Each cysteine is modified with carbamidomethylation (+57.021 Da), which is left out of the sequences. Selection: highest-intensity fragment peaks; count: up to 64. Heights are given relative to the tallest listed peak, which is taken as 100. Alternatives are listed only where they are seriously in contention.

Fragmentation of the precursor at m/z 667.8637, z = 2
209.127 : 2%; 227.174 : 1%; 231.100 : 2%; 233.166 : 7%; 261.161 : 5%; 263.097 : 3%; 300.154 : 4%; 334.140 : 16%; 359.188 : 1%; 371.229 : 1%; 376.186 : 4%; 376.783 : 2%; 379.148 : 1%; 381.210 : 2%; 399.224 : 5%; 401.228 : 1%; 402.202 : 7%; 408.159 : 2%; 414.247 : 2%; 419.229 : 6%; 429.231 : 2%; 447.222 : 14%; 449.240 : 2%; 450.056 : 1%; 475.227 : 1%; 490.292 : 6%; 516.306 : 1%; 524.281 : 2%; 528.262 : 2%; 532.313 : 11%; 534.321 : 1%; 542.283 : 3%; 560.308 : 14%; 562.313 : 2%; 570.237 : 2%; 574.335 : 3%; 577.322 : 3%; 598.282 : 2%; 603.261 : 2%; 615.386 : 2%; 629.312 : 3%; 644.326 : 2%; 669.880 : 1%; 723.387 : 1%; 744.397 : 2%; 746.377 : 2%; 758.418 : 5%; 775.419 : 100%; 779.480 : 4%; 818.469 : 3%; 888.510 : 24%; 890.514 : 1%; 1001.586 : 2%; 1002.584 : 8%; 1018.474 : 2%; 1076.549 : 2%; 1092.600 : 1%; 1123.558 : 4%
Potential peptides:
1. ADFLLPTSLETK (confidence 0.90)
Chemical formula: C61H99N13O20
Precursor error: -0.1 ppm
Explained intensity: 73%
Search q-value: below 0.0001
From protein: Uncharacterized protein (Fjoh_0344, A5FN39)
Residues: 169-180
Explained peaks:
227.174 → int. LL
231.100 → int. ET
233.166 → int. FL-CO
261.161 → int. FL
334.140 → b3
359.188 → y3-H2O
376.186 → int. DFL
399.224 → int. LPTS
419.229 → a4
447.222 → b4
490.292 → y4
532.313 → a5
560.308 → b5
577.322 → y5
629.312 → int. PTSLET
758.418 → b7
775.419 → y7
888.510 → y8
1001.586 → y9

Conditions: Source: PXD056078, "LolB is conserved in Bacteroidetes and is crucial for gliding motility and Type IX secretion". Species: Flavobacterium johnsoniae. Enzyme: trypsin. Spectra from timsTOF Pro.